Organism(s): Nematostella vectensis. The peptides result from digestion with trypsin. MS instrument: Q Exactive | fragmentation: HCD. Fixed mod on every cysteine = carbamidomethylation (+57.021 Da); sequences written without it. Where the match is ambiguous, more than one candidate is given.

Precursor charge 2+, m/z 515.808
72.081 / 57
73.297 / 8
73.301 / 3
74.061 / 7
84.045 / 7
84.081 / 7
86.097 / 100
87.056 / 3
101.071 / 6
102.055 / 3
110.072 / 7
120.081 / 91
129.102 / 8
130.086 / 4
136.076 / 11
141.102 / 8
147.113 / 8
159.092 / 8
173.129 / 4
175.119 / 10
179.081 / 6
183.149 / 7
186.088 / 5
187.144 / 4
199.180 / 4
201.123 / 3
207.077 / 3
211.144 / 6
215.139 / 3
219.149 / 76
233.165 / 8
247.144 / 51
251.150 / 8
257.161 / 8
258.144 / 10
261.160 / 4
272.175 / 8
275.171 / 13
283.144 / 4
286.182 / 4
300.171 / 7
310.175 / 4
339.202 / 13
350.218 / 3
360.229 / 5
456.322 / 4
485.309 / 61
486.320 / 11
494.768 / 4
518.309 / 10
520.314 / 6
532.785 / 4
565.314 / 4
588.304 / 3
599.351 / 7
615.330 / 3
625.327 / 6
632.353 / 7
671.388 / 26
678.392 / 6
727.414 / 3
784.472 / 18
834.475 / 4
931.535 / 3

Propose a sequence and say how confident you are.
VFLWPIQK - 99%

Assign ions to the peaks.
  147.113 y1
  275.171 y2
  485.309 y4
  671.388 y5
  784.472 y6
  931.535 y7
  247.144 b2
  360.229 b3
  129.102 y1-H2O
  130.086 y1-NH3
  257.161 y2-H2O
  258.144 y2-NH3
  219.149 a2
  183.149 PI-CO internal
  211.144 PI internal
  233.165 FL-CO internal
  261.160 FL internal
  272.175 LW-CO internal
  300.171 LW internal
  339.202 PIQ internal
  72.081 imm(V)
  84.045 imm(Q-NH3)
  84.081 imm(K-NH3)
  86.097 imm(L/I)
  101.071 imm(Q)
  120.081 imm(F)
  159.092 imm(W)

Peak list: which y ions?
y1, y2, y4, y5, y6 and y7.

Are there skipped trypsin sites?
None present.

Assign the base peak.
The ion at m/z 86.097 is imm(L/I), corresponding to the immonium ion of leucine or isoleucine.